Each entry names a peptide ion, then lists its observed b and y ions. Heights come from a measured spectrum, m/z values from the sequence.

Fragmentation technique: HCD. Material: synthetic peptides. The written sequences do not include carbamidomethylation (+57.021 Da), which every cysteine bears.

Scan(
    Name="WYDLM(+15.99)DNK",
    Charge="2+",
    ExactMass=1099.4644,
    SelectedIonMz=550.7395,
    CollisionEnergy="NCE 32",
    mass=[147.113, 261.156, 318.655, 350.150, 376.183, 465.177, 523.218, 636.302, 751.329, 840.323, 914.392],
    h=[34, 62, 3, 14, 55, 6, 25, 43, 100, 3, 80],
    assignment=["y1", "y2", "y5 2+", "b2", "y3", "b3", "y4", "y5", "y6", "b6", "y7"]
)

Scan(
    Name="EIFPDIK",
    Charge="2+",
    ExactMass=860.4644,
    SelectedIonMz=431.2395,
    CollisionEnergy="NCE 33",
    mass=[147.113, 236.642, 243.134, 260.197, 310.176, 375.224, 472.277, 619.345],
    h=[32, 9, 10, 100, 2, 24, 97, 38],
    assignment=["y1", "y4 2+", "b2", "y2", "y5 2+", "y3", "y4", "y5"]
)

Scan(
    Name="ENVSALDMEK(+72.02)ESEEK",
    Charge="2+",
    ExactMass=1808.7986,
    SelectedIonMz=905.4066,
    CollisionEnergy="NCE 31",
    mass=[147.113, 244.093, 276.155, 343.161, 405.198, 430.193, 492.230, 501.230, 541.240, 598.753, 614.314, 621.273, 703.311, 729.341, 734.330, 821.389, 860.382, 950.431, 989.424, 1081.472, 1196.499, 1309.583, 1318.583, 1380.620, 1467.652, 1566.720],
    h=[9, 100, 11, 18, 3, 4, 29, 9, 1, 1, 4, 16, 1, 1, 1, 12, 1, 17, 1, 19, 50, 23, 1, 14, 31, 3],
    assignment=["y1", "b2", "y2", "b3", "y3", "b4", "y4", "b5", "y8 2+", "y9 2+", "b6", "y5", "b12 2+", "b7", "y12 2+", "y6", "b8", "y7", "b9", "y8", "y9", "y10", "b11", "y11", "y12", "y13"]
)

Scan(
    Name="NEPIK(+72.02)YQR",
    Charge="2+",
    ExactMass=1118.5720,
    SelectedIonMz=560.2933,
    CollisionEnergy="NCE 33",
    mass=[175.119, 244.093, 303.178, 333.682, 341.146, 390.224, 438.751, 454.230, 466.241, 666.357, 779.441, 876.494, 1005.536],
    h=[10, 11, 4, 1, 3, 2, 49, 1, 19, 40, 18, 100, 1],
    assignment=["y1", "b2", "y2", "y4 2+", "b3", "y5 2+", "y6 2+", "b4", "y3", "y4", "y5", "y6", "y7"]
)

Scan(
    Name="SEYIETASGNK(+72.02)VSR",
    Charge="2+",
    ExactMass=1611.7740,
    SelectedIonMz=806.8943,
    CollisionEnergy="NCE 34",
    mass=[175.119, 217.082, 262.151, 361.219, 380.145, 493.229, 561.336, 675.378, 732.400, 819.432, 890.469, 991.517, 1120.559, 1233.643, 1396.707],
    h=[17, 66, 15, 11, 67, 5, 6, 5, 35, 71, 54, 81, 100, 24, 9],
    assignment=["y1", "b2", "y2", "y3", "b3", "b4", "y4", "y5", "y6", "y7", "y8", "y9", "y10", "y11", "y12"]
)

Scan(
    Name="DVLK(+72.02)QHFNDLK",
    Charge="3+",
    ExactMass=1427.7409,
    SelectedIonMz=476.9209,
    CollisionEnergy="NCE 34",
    mass=[147.113, 215.103, 260.197, 328.187, 375.224, 387.201, 489.267, 551.288, 607.830, 636.335, 773.394, 901.453, 1101.569],
    h=[95, 41, 100, 3, 8, 4, 18, 36, 35, 34, 45, 19, 8],
    assignment=["y1", "b2", "y2", "b3", "y3", "y6 2+", "y4", "y8 2+", "y9 2+", "y5", "y6", "y7", "y8"]
)

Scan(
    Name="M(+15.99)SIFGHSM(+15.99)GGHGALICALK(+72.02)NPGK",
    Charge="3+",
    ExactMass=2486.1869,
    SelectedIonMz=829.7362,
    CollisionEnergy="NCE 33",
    mass=[147.113, 204.134, 235.075, 301.187, 345.157, 348.159, 415.230, 587.742, 615.346, 616.253, 651.771, 708.313, 728.430, 764.855, 799.467],
    h=[33, 15, 35, 100, 13, 41, 39, 7, 15, 18, 33, 20, 9, 8, 11],
    assignment=["y1", "y2", "b2", "y3", "b6 2+", "b3", "y4", "b11 2+", "y5", "b12 2+", "b13 2+", "b14 2+", "y6", "b15 2+", "y7"]
)

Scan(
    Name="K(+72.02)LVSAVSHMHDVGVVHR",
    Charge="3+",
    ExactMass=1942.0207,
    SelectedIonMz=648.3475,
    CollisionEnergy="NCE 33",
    mass=[175.119, 312.178, 314.207, 411.246, 413.276, 459.749, 567.336, 593.799, 637.315, 666.405, 686.849, 722.367, 765.883, 766.898, 781.432, 815.418, 816.432, 871.960, 918.490, 1049.531, 1186.590, 1273.622],
    h=[41, 10, 37, 8, 19, 8, 16, 16, 26, 29, 10, 16, 66, 15, 19, 100, 26, 23, 41, 28, 7, 15],
    assignment=["y1", "y2", "b2", "y3", "b3", "y8 2+", "y5", "y10 2+", "y11 2+", "y6", "y12 2+", "y13 2+", "y14 2+", "b14 2+", "y7", "y15 2+", "b15 2+", "y16 2+", "y8", "y9", "y10", "y11"]
)

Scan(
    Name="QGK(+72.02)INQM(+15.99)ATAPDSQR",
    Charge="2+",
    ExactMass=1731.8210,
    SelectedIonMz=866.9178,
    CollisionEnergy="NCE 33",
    mass=[175.119, 186.087, 303.178, 386.203, 390.210, 499.287, 505.237, 602.289, 613.330, 673.326, 674.320, 774.374, 774.378, 845.411, 992.447, 1120.505, 1234.548, 1347.632, 1547.748],
    h=[13, 4, 5, 60, 45, 6, 6, 100, 6, 43, 11, 40, 40, 50, 27, 15, 42, 16, 1],
    assignment=["y1", "b2", "y2", "b3", "y3", "b4", "y4", "y5", "b5", "y6", "y12 2+", "y7", "y13 2+", "y8", "y9", "y10", "y11", "y12", "y13"]
)

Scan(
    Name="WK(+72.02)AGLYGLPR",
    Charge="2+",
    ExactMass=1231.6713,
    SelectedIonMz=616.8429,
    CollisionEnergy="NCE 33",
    mass=[175.119, 272.172, 387.203, 442.277, 458.240, 605.341, 718.425, 775.446, 846.483, 1046.599],
    h=[33, 17, 24, 15, 8, 21, 5, 39, 100, 10],
    assignment=["y1", "y2", "b2", "y4", "b3", "y5", "y6", "y7", "y8", "y9"]
)

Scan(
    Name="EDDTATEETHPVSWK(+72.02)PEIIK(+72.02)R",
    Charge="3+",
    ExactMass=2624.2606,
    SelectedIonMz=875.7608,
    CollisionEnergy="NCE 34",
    mass=[175.119, 245.077, 360.104, 375.235, 414.253, 461.151, 488.319, 514.311, 601.403, 730.446, 748.927, 817.457, 827.499, 867.981, 997.023, 1027.615, 1047.547, 1083.066, 1133.589, 1191.103, 1213.694, 1300.726, 1399.794, 1496.847, 1598.661, 1633.906],
    h=[18, 5, 5, 6, 10, 3, 6, 2, 14, 6, 3, 3, 100, 3, 4, 12, 15, 8, 4, 4, 7, 15, 5, 48, 3, 3],
    assignment=["y1", "b2", "b3", "y2", "y6 2+", "b4", "y3", "y7 2+", "y4", "y5", "y11 2+", "y12 2+", "y6", "y13 2+", "y15 2+", "y7", "y16 2+", "y17 2+", "y18 2+", "y19 2+", "y8", "y9", "y10", "y11", "b14", "y12"]
)

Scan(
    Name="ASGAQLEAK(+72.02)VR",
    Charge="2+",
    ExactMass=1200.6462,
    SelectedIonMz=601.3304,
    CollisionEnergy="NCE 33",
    mass=[159.076, 175.119, 216.098, 274.187, 287.135, 394.237, 415.194, 474.303, 493.785, 528.278, 545.341, 657.320, 674.383, 787.467, 915.526, 986.563, 1027.542, 1043.584, 1130.616],
    h=[7, 15, 23, 11, 16, 1, 8, 17, 1, 3, 56, 1, 96, 100, 53, 8, 1, 19, 2],
    assignment=["b2", "y1", "b3", "y2", "b4", "y6 2+", "b5", "y3", "y8 2+", "b6", "y4", "b7", "y5", "y6", "y7", "y8", "b10", "y9", "y10"]
)

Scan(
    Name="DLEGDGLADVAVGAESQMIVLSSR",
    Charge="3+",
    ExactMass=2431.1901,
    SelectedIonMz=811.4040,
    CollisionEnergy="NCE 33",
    mass=[175.119, 229.118, 262.151, 349.183, 358.161, 415.182, 462.267, 561.336, 587.231, 674.420, 700.315, 771.352, 805.460, 886.379, 933.519, 985.447, 1020.551, 1056.484, 1149.593, 1155.553, 1220.630, 1277.652, 1283.611, 1376.720, 1447.757],
    h=[65, 64, 25, 78, 15, 8, 83, 99, 9, 87, 25, 16, 91, 26, 48, 20, 87, 24, 52, 10, 30, 100, 4, 27, 14],
    assignment=["y1", "b2", "y2", "y3", "b3", "b4", "y4", "y5", "b6", "y6", "b7", "b8", "y7", "b9", "y8", "b10", "y9", "b11", "y10", "b12", "y11", "y12", "b14", "y13", "y14"]
)

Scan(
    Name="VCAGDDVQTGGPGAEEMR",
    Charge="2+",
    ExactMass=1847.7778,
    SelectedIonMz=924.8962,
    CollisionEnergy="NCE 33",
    mass=[175.119, 260.106, 306.159, 331.143, 435.202, 503.192, 564.245, 618.219, 717.287, 789.356, 846.377, 903.399, 1004.447, 1132.505, 1231.574, 1346.600, 1461.627, 1518.649, 1589.686],
    h=[25, 44, 26, 12, 18, 6, 16, 25, 8, 37, 40, 94, 100, 94, 44, 31, 10, 38, 51],
    assignment=["y1", "b2", "y2", "b3", "y3", "b5", "y4", "b6", "b7", "y7", "y8", "y9", "y10", "y11", "y12", "y13", "y14", "y15", "y16"]
)